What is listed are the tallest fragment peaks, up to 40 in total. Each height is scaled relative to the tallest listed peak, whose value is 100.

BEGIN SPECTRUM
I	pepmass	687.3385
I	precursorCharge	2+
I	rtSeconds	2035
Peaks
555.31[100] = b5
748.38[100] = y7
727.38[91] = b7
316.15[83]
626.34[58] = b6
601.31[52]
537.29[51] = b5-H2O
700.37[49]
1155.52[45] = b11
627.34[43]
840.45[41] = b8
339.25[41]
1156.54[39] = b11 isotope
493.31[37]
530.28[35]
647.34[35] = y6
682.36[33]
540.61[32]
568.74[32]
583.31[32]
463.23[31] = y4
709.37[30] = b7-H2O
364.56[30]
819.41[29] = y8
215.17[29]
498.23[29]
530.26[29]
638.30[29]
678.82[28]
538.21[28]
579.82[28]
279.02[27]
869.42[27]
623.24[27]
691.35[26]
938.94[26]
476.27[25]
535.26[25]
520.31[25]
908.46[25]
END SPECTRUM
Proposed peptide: ESPQLATLAEDVT
Conf.: secure
Modifications: none
Mass error: -7.1 ppm
Protein: Microtubule-associated protein 2 (MAP2, P11137)
Location: 1807-1819
Taxon: Homo sapiens
Peptide ends: one end was not made by the enzyme

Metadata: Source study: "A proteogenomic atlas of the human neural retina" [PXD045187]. The sample was sourced from Homo sapiens. Proteogenomic atlas of the healthy human neural retina, combining long-read RNA sequencing, whole-genome sequencing and shotgun proteomics to find novel transcript and protein isoforms. Neural retina from three donors without visual impairment was digested with several proteases to maximise coverage and searched against a custom database of predicted novel open reading frames. Retina homogenised, reduced/alkylated, in-solution digestion with trypsin, chymotrypsin or LysC+AspN; Evosep One C18 (30 samples/day), timsTOF Pro 2, positive mode dda-PASEF. The sample: material: neural retina; clinical group: healthy (no visual impairment). Digest: chymotrypsin. These spectra were measured on timsTOF Pro 2. MS2 resolution: low (0.5 m/z tolerance).